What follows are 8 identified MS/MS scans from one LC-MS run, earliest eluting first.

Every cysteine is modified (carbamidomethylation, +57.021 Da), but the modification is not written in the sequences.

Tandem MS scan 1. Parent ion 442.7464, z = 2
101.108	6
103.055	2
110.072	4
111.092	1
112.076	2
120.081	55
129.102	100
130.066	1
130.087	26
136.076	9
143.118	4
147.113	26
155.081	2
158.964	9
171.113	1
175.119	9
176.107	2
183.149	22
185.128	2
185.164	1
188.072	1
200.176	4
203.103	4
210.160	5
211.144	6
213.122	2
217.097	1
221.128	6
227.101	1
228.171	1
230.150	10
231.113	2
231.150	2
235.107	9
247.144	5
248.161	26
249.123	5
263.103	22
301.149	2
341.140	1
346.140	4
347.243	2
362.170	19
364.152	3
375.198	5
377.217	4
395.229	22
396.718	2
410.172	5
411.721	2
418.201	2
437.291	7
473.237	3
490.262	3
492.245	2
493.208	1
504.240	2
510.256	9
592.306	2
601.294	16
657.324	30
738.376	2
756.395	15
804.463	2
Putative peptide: KVFDFTK, 99%
Molecular formula: C43H65N9O11
Labelled peaks:
y1: 147.113
y2: 248.161
y3: 395.229
y4: 510.256
y5: 657.324
y6: 756.395
b2: 228.171
b4: 490.262
b6: 738.376
y1-H2O: 129.102
y1-NH3: 130.087
y2-H2O: 230.150
y3-H2O: 377.217
y4-H2O: 492.245
b2-H2O: 210.160
b2-NH3: 211.144
b4-NH3: 473.237
a1: 101.108
a2: 200.176
a3: 347.243
internal-FT-CO: 221.128
internal-FT-H2O: 231.113
internal-FD-CO: 235.107
internal-VF: 247.144
internal-FT: 249.123
internal-FD: 263.103
internal-DFT-H2O: 346.140
internal-VFD: 362.170
internal-DFT: 364.152
internal-FDF: 410.172
Imm-F: 120.081

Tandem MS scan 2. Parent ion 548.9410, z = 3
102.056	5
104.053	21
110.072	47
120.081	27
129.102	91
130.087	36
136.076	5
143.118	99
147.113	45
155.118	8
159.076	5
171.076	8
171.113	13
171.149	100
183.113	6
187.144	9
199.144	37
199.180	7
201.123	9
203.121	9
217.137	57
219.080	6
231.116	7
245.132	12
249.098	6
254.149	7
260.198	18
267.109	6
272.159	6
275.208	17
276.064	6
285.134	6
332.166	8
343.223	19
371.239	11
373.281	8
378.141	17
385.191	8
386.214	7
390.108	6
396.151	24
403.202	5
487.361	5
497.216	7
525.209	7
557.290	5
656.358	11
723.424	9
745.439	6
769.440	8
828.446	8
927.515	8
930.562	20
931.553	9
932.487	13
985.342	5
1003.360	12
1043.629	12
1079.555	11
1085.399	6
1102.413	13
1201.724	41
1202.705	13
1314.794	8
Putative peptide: AVEEHFANCDVLIK, 90%
Molecular formula: C72H113N19O23S
Labelled peaks:
y1: 147.113
y2: 260.198
y3: 373.281
y3^2: 187.144
y8: 932.487
y9: 1079.555
b2: 171.113
y1-H2O: 129.102
y1-NH3: 130.087
a2: 143.118
a3: 272.159
internal-EEH-H2O: 378.141
internal-NCD: 390.108
internal-EEH: 396.151
Imm-E: 102.056
Imm-H: 110.072
Imm-F: 120.081

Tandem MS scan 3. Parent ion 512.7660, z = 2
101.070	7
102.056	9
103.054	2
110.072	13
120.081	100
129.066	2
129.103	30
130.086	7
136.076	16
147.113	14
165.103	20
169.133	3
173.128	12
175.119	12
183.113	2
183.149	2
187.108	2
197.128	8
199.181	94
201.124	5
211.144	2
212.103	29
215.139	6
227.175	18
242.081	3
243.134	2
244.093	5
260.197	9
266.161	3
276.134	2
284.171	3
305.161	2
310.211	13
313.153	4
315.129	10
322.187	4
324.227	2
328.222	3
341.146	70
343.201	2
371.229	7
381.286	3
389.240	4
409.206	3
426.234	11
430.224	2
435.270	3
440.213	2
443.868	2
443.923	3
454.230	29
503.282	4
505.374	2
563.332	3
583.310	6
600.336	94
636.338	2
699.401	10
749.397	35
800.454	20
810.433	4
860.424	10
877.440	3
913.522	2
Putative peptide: FQGEQIFR, 99%
Molecular formula: C47H69N13O13
Labelled peaks:
y1: 175.119
y2: 322.187
y3: 435.270
y4: 563.332
y6: 749.397
y7: 877.440
b2: 276.134
y7-NH3: 860.424
y7-H2O^2: 430.224
a3: 305.161
internal-QGE: 315.129
Imm-Q: 101.070
Imm-E: 102.056
Imm-F: 120.081

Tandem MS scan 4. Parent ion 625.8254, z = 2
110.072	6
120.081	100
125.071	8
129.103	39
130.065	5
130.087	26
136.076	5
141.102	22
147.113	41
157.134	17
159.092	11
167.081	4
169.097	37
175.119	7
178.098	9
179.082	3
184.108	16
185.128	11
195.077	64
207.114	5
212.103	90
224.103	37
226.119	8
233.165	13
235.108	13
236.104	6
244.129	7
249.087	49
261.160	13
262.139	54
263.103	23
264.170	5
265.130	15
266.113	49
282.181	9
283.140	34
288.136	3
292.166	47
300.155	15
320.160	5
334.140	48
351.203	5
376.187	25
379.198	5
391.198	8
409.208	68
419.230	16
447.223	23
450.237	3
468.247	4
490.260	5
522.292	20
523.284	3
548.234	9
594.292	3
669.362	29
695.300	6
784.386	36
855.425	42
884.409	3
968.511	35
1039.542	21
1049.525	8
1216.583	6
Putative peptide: NPALADFLFDK, 99%
Molecular formula: C59H87N13O17
Labelled peaks:
y1: 147.113
y2: 262.139
y3: 409.208
y4: 522.292
y5: 669.362
y6: 784.386
y7: 855.425
y8: 968.511
y9: 1039.542
b2: 212.103
b3: 283.140
y1-H2O: 129.103
y1-NH3: 130.087
y2-H2O: 244.129
y3-H2O: 391.198
b2-NH3: 195.077
b3-H2O: 265.130
b3-NH3: 266.113
b4-NH3: 379.198
b5-NH3: 450.237
a2: 184.108
internal-PA-CO: 141.102
internal-AL-CO: 157.134
internal-PA: 169.097
internal-AL: 185.128
internal-FL-CO: 233.165
internal-DF-CO: 235.108
internal-FL: 261.160
internal-DF: 263.103
internal-PAL: 282.181
internal-LAD: 300.155
internal-ADF: 334.140
internal-DFL: 376.187
internal-LADF: 447.223
internal-PALAD: 468.247
Imm-F: 120.081

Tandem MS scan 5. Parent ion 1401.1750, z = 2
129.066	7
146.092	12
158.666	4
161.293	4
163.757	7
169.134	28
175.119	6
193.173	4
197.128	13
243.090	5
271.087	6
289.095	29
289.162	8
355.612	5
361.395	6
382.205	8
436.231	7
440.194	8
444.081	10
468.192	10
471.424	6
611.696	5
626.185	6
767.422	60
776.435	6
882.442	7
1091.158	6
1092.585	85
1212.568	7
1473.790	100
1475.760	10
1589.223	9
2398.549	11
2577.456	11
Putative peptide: QCPVIADNWEDPQGVPIDAFLFGGR, 90%
Molecular formula: C126H185N33O38S
Labelled peaks:
y1: 175.119
y3: 289.162
y4: 436.231
y7: 767.422
y8: 882.442
y10: 1092.585
y14: 1473.790
b2: 289.095
b2-H2O: 271.087
b4-NH3: 468.192
internal-PV-CO: 169.134
internal-PV: 197.128

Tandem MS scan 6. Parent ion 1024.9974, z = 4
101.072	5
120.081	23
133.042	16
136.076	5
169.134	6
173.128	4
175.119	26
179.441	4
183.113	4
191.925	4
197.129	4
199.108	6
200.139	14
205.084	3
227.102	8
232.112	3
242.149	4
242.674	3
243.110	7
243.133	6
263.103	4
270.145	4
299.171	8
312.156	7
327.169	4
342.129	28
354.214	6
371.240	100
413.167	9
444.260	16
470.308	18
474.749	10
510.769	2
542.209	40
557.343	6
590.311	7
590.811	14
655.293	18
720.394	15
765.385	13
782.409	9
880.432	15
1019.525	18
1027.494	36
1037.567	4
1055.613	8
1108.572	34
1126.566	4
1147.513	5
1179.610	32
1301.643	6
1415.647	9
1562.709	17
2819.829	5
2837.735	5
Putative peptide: LQGLQQNPSAAAIESLCVPEDAEIFDSSVFCYSVPVR, 90%
Molecular formula: C179H278N46O60S2
Labelled peaks:
y1: 175.119
y3: 371.240
y4: 470.308
y5: 557.343
y6: 720.394
y7: 880.432
y8: 1027.494
y9: 1126.566
y12: 1415.647
y13: 1562.709
b2: 242.149
b3: 299.171
b7: 782.409
b11: 1108.572
b12: 1179.610
y3-NH3: 354.214
b7-NH3: 765.385
b10-H2O: 1019.525
internal-VP-CO: 169.134
internal-VP: 197.129
internal-PE-CO: 199.108
internal-PE: 227.102
internal-QN: 243.110
internal-IE: 243.133
internal-FD: 263.103
internal-PED: 342.129
internal-PEDA: 413.167
internal-PEDAE: 542.209
internal-PEDAEI: 655.293
Imm-Q: 101.072
Imm-F: 120.081
Imm-C(cam): 133.042
Imm-Y: 136.076

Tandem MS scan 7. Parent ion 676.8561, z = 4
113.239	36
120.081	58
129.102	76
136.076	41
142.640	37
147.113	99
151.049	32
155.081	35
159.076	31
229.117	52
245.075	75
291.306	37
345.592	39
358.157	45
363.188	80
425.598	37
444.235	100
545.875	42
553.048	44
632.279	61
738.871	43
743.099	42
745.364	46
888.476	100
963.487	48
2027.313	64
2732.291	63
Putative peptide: GTSKEEIIDELLEM(ox)LVQANLVTDK, 90%
Molecular formula: C116H198N28O43S
Labelled peaks:
y1: 147.113
y3: 363.188
y8: 888.476
b2: 159.076
b6: 632.279
b7: 745.364
y1-H2O: 129.102

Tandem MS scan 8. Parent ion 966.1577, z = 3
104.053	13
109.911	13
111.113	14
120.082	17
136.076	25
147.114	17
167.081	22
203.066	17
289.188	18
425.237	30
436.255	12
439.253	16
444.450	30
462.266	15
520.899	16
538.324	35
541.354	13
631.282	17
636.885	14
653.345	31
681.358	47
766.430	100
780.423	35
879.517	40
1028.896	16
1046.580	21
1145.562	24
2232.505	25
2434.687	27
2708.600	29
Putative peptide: LPVEVIDIPSIMSDELDSYVGSTFAAK, 90%
Molecular formula: C130H206N28O44S
Labelled peaks:
y1: 147.114
y3: 289.188
y4: 436.255
y7: 681.358
y8: 780.423
y11: 1145.562
b4: 439.253
b5: 538.324
b7: 766.430
b8: 879.517
internal-SD: 203.066
internal-PVEV: 425.237
Imm-M: 104.053
Imm-F: 120.082
Imm-Y: 136.076

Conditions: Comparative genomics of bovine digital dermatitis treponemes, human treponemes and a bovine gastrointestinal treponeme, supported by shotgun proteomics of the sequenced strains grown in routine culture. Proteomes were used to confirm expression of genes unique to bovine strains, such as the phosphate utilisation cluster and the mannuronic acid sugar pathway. Sample details: material: cell pellet. The digesting enzyme was trypsin. The mass spectrometer used for acquisition was Q Exactive.